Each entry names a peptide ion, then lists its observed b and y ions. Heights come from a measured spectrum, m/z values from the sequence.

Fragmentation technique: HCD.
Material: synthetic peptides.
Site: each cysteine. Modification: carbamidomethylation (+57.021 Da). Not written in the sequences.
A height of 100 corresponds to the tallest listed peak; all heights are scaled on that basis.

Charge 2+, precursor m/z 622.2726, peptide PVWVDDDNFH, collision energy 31
156.077 -> 73 <y1>
197.128 -> 70 <b2>
303.145 -> 13 <y2>
383.208 -> 30 <b3>
417.188 -> 11 <y3>
482.276 -> 7 <b4>
524.212 -> 6 <y8++>
532.215 -> 11 <y4>
597.303 -> 4 <b5>
647.242 -> 21 <y5>
762.269 -> 56 <y6>
861.337 -> 44 <y7>
1047.417 -> 100 <y8>
1146.485 -> 11 <y9>

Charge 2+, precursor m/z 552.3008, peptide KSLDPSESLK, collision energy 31
147.113 -> 15 <y1>
216.134 -> 6 <b2>
260.197 -> 5 <y2>
329.218 -> 4 <b3>
330.682 -> 1 <y6++>
347.229 -> 13 <y3>
422.706 -> 1 <b8++>
444.245 -> 26 <b4>
476.271 -> 2 <y4>
563.304 -> 3 <y5>
628.330 -> 1 <b6>
660.356 -> 100 <y6>
757.373 -> 8 <b7>
775.383 -> 20 <y7>
844.405 -> 10 <b8>
888.467 -> 25 <y8>
957.489 -> 15 <b9>
975.499 -> 62 <y9>

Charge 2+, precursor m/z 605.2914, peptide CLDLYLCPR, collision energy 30
175.119 -> 6 <y1>
272.172 -> 13 <y2>
274.122 -> 21 <b2>
389.149 -> 53 <b3>
411.221 -> 1 <y6++>
432.202 -> 19 <y3>
502.233 -> 6 <b4>
545.286 -> 34 <y4>
665.296 -> 4 <b5>
708.350 -> 56 <y5>
821.434 -> 38 <y6>
936.461 -> 100 <y7>
1049.545 -> 8 <y8>

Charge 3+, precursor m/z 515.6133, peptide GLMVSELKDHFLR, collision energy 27
171.113 -> 15 <b2>
175.119 -> 4 <y1>
286.669 -> 1 <y4++>
302.153 -> 12 <b3>
401.222 -> 2 <b4>
408.230 -> 1 <y6++>
435.271 -> 3 <y3>
464.772 -> 7 <y7++>
488.254 -> 1 <b5>
529.293 -> 6 <y8++>
572.330 -> 5 <y4>
572.809 -> 72 <y9++>
622.343 -> 71 <y10++>
687.357 -> 5 <y5>
687.864 -> 100 <y11++>
815.452 -> 5 <y6>
928.536 -> 1 <y7>
1144.611 -> 1 <y9>

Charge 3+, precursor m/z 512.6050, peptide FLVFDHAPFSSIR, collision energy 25
261.160 -> 21 <b2>
353.698 -> 6 <y6++>
360.228 -> 2 <b3>
380.195 -> 2 <b6++>
415.713 -> 1 <b7++>
457.746 -> 6 <y8++>
462.267 -> 3 <y4>
515.259 -> 6 <y9++>
588.793 -> 22 <y10++>
609.336 -> 2 <y5>
638.328 -> 100 <y11++>
694.870 -> 15 <y12++>
706.388 -> 21 <y6>
777.425 -> 5 <y7>
830.420 -> 1 <b7>

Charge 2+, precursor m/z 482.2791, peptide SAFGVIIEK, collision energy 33
147.113 -> 30 <y1>
159.076 -> 55 <b2>
276.155 -> 51 <y2>
301.200 -> 2 <y5++>
306.145 -> 6 <b3>
363.166 -> 9 <b4>
389.239 -> 84 <y3>
403.245 -> 11 <y7++>
462.235 -> 5 <b5>
502.324 -> 63 <y4>
575.319 -> 1 <b6>
601.392 -> 25 <y5>
658.413 -> 100 <y6>
805.482 -> 50 <y7>
876.519 -> 3 <y8>

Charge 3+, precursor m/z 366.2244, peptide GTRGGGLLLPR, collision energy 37
136.589 -> 2 <y2++>
158.092 -> 10 <b3++>
159.076 -> 2 <b2>
175.119 -> 68 <y1>
272.172 -> 100 <y2>
315.178 -> 8 <b3>
372.199 -> 2 <b4>
385.256 -> 54 <y3>
429.220 -> 5 <b5>
486.242 -> 52 <b6>
498.340 -> 40 <y4>
599.326 -> 41 <b7>
712.410 -> 8 <b8>

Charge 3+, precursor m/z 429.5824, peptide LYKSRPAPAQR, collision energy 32
175.119 -> 6 <y1>
236.137 -> 1 <y4++>
277.155 -> 1 <b2>
398.233 -> 2 <y7++>
441.749 -> 27 <y8++>
471.267 -> 6 <y4>
505.796 -> 100 <y9++>
587.328 -> 87 <y10++>
639.357 -> 14 <y6>

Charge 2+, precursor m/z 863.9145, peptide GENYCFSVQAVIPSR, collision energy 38
175.119 -> 29 <y1>
187.071 -> 21 <b2>
262.151 -> 4 <y2>
301.114 -> 19 <b3>
359.204 -> 100 <y3>
464.178 -> 10 <b4>
472.288 -> 39 <y4>
571.356 -> 13 <y5>
642.393 -> 21 <y6>
770.452 -> 30 <y7>
869.520 -> 18 <y8>
956.552 -> 44 <y9>
1103.621 -> 36 <y10>
1263.651 -> 29 <y11>
1426.715 -> 4 <y12>

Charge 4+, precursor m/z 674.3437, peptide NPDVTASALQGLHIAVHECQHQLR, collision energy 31
175.119 -> 14 <y1>
212.103 -> 44 <b2>
327.130 -> 17 <b3>
416.262 -> 5 <y3>
426.198 -> 14 <b4>
485.730 -> 6 <y7++>
509.925 -> 17 <y12+++>
553.320 -> 14 <y4>
554.259 -> 19 <y8++>
566.627 -> 5 <y14+++>
609.313 -> 5 <y15+++>
639.312 -> 27 <y10++>
647.008 -> 24 <y16+++>
670.687 -> 28 <y17+++>
695.854 -> 42 <y11++>
699.697 -> 73 <y18+++>
723.376 -> 76 <y19+++>
757.059 -> 54 <y20+++>
764.383 -> 62 <y12++>
790.082 -> 28 <y21+++>
820.926 -> 15 <y13++>
828.424 -> 5 <y22+++>
841.410 -> 18 <y6>
849.436 -> 100 <y14++>
913.466 -> 61 <y15++>
970.008 -> 42 <y16++>
1005.526 -> 21 <y17++>
1049.042 -> 40 <y18++>
1084.561 -> 23 <y19++>
1107.511 -> 17 <y8>
1135.085 -> 15 <y20++>
1277.617 -> 15 <y10>

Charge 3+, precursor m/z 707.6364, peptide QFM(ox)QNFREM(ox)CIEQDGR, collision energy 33
175.119 -> 9 <y1>
232.140 -> 100 <y2>
276.134 -> 6 <b2>
347.167 -> 8 <y3>
359.180 -> 8 <y6++>
423.170 -> 13 <b3>
475.226 -> 25 <y4>
604.269 -> 51 <y5>
655.285 -> 22 <y10++>
717.353 -> 16 <y6>
728.819 -> 25 <y11++>
785.840 -> 28 <y12++>
849.870 -> 31 <y13++>
877.383 -> 13 <y7>
923.387 -> 11 <y14++>

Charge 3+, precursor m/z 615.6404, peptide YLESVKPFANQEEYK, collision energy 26
147.113 -> 1 <y1>
277.155 -> 20 <b2>
310.176 -> 3 <y2>
406.197 -> 3 <b3>
563.264 -> 3 <y9++>
568.261 -> 1 <y4>
627.312 -> 7 <y10++>
676.846 -> 4 <y11++>
720.362 -> 21 <y12++>
784.883 -> 100 <y13++>
810.363 -> 2 <y6>
841.425 -> 17 <y14++>
881.400 -> 1 <y7>
1125.521 -> 14 <y9>